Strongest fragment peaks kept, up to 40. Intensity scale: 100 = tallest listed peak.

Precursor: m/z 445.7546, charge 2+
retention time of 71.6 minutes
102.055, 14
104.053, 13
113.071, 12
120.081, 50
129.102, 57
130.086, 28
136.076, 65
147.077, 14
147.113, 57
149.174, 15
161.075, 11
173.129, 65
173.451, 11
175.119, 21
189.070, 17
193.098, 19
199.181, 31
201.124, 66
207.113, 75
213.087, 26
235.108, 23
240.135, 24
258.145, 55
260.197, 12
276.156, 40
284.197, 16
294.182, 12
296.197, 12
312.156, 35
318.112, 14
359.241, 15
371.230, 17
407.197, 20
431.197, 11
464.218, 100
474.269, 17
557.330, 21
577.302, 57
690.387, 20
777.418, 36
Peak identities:
mz,ion
102.055,Imm-E
104.053,Imm-M
129.102,y1-H2O
130.086,y1-NH3
147.113,y1
161.075,int(GM-CO)
173.129,a2
189.070,int(GM)
201.124,b2
258.145,y2-H2O
276.156,y2
284.197,int(IIG)
296.197,b3-H2O
318.112,int(GME)
371.230,int(SIIG)
407.197,y3
431.197,int(IGME)
464.218,y4
577.302,y5
690.387,y6
777.418,y7
Proposed peptide: ISIIGMEK, secure
Bond coverage: 7 of 7; Source protein: Uncharacterized protein (HMPREF0397_0997, D5RCR2); Position in protein: 14-21; Observed mass: 889.495 Da

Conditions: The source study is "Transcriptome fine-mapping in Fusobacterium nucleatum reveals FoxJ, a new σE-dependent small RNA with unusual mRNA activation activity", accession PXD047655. Species: Fusobacterium nucleatum subsp. nucleatum ATCC 23726. Recorded for this sample: strain: ATCC 23726; material: cells; genome: NZ_CP028109.1. Peptides were produced with trypsin as the protease. Instrument: Orbitrap Fusion (fragmentation by HCD).